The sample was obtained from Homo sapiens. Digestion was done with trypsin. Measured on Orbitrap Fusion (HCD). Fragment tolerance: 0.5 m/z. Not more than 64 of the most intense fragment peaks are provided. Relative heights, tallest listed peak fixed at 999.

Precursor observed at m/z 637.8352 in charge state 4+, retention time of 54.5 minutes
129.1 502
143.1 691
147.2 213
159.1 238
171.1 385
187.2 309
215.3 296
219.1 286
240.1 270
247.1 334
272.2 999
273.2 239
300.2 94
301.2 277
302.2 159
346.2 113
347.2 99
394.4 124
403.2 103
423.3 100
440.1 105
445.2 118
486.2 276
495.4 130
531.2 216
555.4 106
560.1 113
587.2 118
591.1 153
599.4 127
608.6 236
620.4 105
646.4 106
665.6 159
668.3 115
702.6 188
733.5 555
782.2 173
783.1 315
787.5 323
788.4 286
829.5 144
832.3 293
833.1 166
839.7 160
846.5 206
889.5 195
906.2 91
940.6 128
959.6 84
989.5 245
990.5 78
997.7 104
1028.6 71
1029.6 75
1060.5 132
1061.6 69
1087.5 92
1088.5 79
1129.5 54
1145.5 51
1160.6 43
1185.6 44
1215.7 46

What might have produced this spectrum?
GLQQQNSDWYLKQLLSDKQQK
Posterior probability: 99%

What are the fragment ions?
129.1  y1-18
143.1  a2
147.2  y1
159.1  W immonium
171.1  b2
403.2  y3
531.2  y4
555.4  b5
560.1  y13(3+)
599.4  y10-18(2+)
608.6  y10(2+)
646.4  y5
733.5  y6
829.5  y7-17
839.7  y13(2+)
846.5  y7
940.6  y15(2+)
959.6  y8
997.7  y16(2+)
1029.6  a9
1087.5  y9
1088.5  y9 iso1
1215.7  y10

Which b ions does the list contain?
b2 and b5.